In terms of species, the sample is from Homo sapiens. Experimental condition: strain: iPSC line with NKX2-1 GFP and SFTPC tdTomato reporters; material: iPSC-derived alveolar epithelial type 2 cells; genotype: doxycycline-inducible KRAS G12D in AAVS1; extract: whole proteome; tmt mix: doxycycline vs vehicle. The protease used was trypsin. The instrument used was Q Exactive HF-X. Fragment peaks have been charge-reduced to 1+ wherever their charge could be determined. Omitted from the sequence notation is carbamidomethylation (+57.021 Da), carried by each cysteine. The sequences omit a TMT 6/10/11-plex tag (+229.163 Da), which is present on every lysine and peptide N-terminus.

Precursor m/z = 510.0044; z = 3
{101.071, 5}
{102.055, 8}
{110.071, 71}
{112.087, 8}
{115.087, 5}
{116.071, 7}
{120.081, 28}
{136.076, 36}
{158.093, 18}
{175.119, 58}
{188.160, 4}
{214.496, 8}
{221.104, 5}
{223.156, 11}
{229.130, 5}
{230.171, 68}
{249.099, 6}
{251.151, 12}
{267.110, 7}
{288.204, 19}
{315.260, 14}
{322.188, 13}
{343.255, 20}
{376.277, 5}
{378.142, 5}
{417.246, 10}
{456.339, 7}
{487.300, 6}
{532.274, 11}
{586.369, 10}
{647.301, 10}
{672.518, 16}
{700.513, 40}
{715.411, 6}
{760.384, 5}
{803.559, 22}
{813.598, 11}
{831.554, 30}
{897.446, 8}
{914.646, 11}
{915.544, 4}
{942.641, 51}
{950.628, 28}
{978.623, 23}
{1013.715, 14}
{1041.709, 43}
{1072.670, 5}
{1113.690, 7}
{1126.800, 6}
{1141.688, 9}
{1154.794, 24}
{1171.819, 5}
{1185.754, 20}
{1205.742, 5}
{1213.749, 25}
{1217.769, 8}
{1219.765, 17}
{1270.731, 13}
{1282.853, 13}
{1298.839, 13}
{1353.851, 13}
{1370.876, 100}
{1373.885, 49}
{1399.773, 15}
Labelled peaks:
m/z 230.171: whole tag
m/z 175.119: y1
m/z 942.641: b4
m/z 1041.709: b5
m/z 1154.794: b6
m/z 343.255: b1
m/z 1185.754: y8
m/z 158.093: y1-NH3
m/z 1013.715: a5
m/z 315.260: a1
m/z 1282.853: b7
m/z 813.598: b3
m/z 914.646: a4
m/z 586.369: y5
m/z 102.055: E immonium
m/z 112.087: R-NH3 immonium
m/z 456.339: b2
m/z 1126.800: a6
m/z 715.411: y6
m/z 487.300: y4
m/z 229.130: y2-NH3
m/z 101.071: Q immonium
m/z 1072.670: y7
Candidate peptides:
* LLKEVLQAR [99%]
PTMs: only the fixed ones
Molecular formula: C64[13C]8H128N16[15N]2O17
Calculated mass: 1526.9914 Da
Bonds covered: 8 of 8
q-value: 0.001
Neutral mass: 1526.991 Da
Residues whose order the peaks leave open: none